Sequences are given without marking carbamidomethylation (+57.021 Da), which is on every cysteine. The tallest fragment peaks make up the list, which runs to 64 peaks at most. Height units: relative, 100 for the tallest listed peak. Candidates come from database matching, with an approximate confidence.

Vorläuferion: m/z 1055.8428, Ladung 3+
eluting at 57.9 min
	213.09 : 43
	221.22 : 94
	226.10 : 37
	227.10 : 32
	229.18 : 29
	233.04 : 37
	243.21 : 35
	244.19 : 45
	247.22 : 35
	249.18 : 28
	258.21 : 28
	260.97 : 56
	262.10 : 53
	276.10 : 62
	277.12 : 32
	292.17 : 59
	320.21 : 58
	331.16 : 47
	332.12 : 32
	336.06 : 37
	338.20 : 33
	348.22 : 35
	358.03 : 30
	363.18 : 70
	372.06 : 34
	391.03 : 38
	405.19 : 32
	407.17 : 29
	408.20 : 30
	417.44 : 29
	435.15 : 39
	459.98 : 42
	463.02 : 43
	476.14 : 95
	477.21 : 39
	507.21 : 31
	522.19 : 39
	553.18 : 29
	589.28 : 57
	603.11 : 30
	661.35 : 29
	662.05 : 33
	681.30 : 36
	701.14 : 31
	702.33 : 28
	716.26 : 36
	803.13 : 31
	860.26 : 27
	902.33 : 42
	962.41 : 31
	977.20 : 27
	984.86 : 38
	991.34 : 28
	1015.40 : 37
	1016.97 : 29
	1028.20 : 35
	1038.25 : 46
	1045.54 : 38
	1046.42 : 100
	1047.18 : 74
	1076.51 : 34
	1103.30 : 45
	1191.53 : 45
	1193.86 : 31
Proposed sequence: GYASPYM(+15.99)VTDSDKMEAVLDNPYILITDK (tentative); else GYASPYMVTDSDKM(+15.99)EAVLDNPYILITDK (tentative)
The fragments leave the site open.
Matched peaks, assuming the first:
	213.09 : 43 (?)
	221.22 : 94 (?)
	226.10 : 37 (?)
	227.10 : 32 (?)
	229.18 : 29 (?)
	233.04 : 37 (?)
	243.21 : 35 (?)
	244.19 : 45 (?)
	247.22 : 35 (?)
	249.18 : 28 (?)
	258.21 : 28 (?)
	260.97 : 56 (?)
	262.10 : 53 (y_2)
	276.10 : 62 (?)
	277.12 : 32 (?)
	292.17 : 59 (b_3)
	320.21 : 58 (?)
	331.16 : 47 (?)
	332.12 : 32 (?)
	336.06 : 37 (?)
	338.20 : 33 (?)
	348.22 : 35 (?)
	358.03 : 30 (?)
	363.18 : 70 (y_3)
	372.06 : 34 (?)
	391.03 : 38 (?)
	405.19 : 32 (?)
	407.17 : 29 (?)
	408.20 : 30 (?)
	417.44 : 29 (?)
	435.15 : 39 (?)
	459.98 : 42 (?)
	463.02 : 43 (?)
	476.14 : 95 (b_5 or y_4)
	477.21 : 39 (?)
	507.21 : 31 (?)
	522.19 : 39 (?)
	553.18 : 29 (?)
	589.28 : 57 (y_5)
	603.11 : 30 (?)
	661.35 : 29 (?)
	662.05 : 33 (?)
	681.30 : 36 (?)
	701.14 : 31 (?)
	702.33 : 28 (?)
	716.26 : 36 (b_13^2)
	803.13 : 31 (?)
	860.26 : 27 (?)
	902.33 : 42 (?)
	962.41 : 31 (y_8)
	977.20 : 27 (?)
	984.86 : 38 (?)
	991.34 : 28 (?)
	1015.40 : 37 (?)
	1016.97 : 29 (?)
	1028.20 : 35 (?)
	1038.25 : 46 (?)
	1045.54 : 38 (b_19^2)
	1046.42 : 100 (?)
	1047.18 : 74 (?)
	1076.51 : 34 (y_9)
	1103.30 : 45 (?)
	1191.53 : 45 (y_10)
	1193.86 : 31 (?)

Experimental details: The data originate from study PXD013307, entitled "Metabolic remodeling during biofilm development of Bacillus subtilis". The sample comes from Bacillus subtilis subsp. subtilis NCIB 3610 = ATCC 6051 = DSM 10. The sample: strain: NCIB 3610; material: pellicle biofilm cells; time: 32 h. Proteins were digested with trypsin. Fragmentation was carried out by HCD. Low-resolution MS/MS; allow 0.5 m/z on fragment masses.